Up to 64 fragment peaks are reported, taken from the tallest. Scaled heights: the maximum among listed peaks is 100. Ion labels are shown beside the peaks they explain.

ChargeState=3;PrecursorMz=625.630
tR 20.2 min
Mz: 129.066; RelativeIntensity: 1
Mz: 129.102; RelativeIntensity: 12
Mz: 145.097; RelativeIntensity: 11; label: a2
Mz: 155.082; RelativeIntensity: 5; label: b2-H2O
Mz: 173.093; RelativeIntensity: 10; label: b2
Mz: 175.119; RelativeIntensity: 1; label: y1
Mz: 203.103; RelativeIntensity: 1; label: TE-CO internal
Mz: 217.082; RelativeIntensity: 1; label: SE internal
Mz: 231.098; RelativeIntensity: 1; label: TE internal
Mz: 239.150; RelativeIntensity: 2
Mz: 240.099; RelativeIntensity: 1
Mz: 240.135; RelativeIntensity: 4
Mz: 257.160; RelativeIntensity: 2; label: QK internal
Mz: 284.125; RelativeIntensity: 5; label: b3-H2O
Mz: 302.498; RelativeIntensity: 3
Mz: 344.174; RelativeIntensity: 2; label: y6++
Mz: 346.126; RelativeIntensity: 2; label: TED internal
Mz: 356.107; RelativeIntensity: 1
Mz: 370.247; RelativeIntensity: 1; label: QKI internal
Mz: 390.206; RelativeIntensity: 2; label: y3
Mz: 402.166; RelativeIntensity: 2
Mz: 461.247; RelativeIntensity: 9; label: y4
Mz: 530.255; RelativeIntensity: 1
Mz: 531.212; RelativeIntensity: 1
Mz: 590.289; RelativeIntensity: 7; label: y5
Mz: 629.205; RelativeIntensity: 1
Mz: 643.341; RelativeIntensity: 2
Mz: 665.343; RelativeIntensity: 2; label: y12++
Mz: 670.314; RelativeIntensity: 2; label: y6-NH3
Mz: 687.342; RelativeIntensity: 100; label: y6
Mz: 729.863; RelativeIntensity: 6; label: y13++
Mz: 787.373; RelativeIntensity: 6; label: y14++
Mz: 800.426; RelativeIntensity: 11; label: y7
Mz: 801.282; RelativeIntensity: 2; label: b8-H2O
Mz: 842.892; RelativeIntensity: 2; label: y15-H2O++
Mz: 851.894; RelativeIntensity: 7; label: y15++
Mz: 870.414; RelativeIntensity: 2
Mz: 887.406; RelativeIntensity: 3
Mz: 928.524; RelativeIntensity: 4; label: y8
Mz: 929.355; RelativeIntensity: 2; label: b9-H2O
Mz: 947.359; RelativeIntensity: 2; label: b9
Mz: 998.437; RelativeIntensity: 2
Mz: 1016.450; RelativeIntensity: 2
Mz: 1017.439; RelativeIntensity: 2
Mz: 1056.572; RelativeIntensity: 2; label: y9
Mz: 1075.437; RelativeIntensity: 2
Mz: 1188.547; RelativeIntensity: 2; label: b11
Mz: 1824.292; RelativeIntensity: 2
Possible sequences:
1. ATEDEGSEQKIPEATNR (0.99)
Modified residues: none
Monoisotopic mass: 1873.8654 Da
Intensity explained: 81%
Organism: Homo sapiens

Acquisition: Sample source (organism): Homo sapiens. Sample conditions: material: depleted plasma; treatment: adalimumab; clinical group: axial spondyloarthritis, non-responder. Proteins were digested with trypsin. Note that the instrument was Q Exactive HF.